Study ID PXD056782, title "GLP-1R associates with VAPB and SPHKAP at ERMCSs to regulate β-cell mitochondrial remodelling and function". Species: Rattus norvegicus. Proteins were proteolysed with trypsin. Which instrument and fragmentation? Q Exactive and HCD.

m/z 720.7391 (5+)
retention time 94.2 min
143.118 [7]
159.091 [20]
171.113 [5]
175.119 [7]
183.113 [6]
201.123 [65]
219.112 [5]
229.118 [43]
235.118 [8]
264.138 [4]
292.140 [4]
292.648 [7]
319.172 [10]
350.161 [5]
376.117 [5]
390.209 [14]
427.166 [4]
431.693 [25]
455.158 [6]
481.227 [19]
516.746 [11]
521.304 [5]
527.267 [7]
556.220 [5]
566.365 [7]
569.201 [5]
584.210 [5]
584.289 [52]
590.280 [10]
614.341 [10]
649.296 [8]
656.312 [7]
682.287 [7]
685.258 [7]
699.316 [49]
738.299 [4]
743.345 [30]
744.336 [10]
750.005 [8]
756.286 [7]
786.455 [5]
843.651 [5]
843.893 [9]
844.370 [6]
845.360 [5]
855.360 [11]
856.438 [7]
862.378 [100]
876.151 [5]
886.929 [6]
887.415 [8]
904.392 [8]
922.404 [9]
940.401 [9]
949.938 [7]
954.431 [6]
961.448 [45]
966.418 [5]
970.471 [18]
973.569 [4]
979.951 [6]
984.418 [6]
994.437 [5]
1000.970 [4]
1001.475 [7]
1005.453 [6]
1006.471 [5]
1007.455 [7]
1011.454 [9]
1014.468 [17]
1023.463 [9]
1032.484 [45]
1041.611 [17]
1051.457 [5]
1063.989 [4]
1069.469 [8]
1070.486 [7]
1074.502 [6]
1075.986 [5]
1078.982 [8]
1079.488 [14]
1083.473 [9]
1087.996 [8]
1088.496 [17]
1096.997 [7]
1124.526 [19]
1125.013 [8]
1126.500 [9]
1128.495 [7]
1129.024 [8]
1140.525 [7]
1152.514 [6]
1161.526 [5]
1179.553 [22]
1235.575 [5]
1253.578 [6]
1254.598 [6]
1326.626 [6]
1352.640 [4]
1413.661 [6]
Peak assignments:
  175.119 y(1)
  319.172 y(3)
  390.209 y(4)
  527.267 y(5)
  264.138 y(5)++
  584.289 y(6)
  292.648 y(6)++
  699.316 y(7)
  350.161 y(7)++
  862.378 y(8)
  431.693 y(8)++
  961.448 y(9)
  481.227 y(9)++
  1032.484 y(10)
  516.746 y(10)++
  1179.553 y(11)
  590.280 y(11)++
  1326.626 y(12)
  1413.661 y(13)
  922.404 y(16)++
  1007.455 y(18)++
  1075.986 y(19)++
  750.005 y(20)+++
  229.118 b(2)
  1083.473 b(10)
  1352.640 b(13)
  1000.970 b(19)++
  682.287 y(7)-NH3
  844.370 y(8)-H2O
  845.360 y(8)-NH3
  1014.468 y(10)-H2O
  201.123 a(2)
  143.118 int AV-CO
  171.113 int AV
  219.112 int FA
  235.118 int PH
  292.140 int PHG
  376.117 int MED
  649.296 int PHGLED
  159.091 imm. W
  1001.475 b(19)++ isotope
Proposed peptide: VEMEDAHTAVVGIPHGLEDWSFFAVYDGHAGSR
Match confidence: 0.99
Modifications: none
Molecular formula: C161H231N43O50S
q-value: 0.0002
Source protein: Protein phosphatase 1B (Ppm1b, P35815)
Protein positions: 34-66